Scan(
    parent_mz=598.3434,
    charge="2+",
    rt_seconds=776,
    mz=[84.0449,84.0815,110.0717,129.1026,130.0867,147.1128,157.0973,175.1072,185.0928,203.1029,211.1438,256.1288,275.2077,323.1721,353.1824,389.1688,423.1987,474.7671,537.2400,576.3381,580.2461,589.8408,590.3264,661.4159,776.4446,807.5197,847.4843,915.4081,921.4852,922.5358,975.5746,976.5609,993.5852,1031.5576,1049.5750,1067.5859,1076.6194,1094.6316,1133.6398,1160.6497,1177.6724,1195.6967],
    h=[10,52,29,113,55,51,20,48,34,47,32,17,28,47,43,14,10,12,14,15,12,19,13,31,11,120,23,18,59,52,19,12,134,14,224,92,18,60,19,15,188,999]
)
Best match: TTADFRTKKK
Conf.: 99%
Modified residues: none
Formula: C52H90N16O16
Error: +0.1 ppm
Matched intensity: 39%
Backbone bonds with an ion: 5 of 9
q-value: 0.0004
Species: Homo sapiens
Observed mass: 1194.672 Da
Matched peaks: 1049.5750 = b9; 993.5852 = y8; 807.5197 = y6; 129.1026 = y1-H2O; 1094.6316 = y9; 921.4852 = b8; 130.0867 = y1-NH3; 84.0815 = Imm-K-NH3; 147.1128 = y1; 175.1072 = a2; 203.1029 = b2; 185.0928 = b2-H2O; 275.2077 = y2; 975.5746 = y8-H2O; 1076.6194 = y9-H2O; 256.1288 = b3-H2O; 389.1688 = b4; 1031.5576 = b9-H2O; 976.5609 = y8-NH3

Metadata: The sample was prepared from Homo sapiens. Enzyme: none (no digestion step). What were the spectra measured on? orbitrap.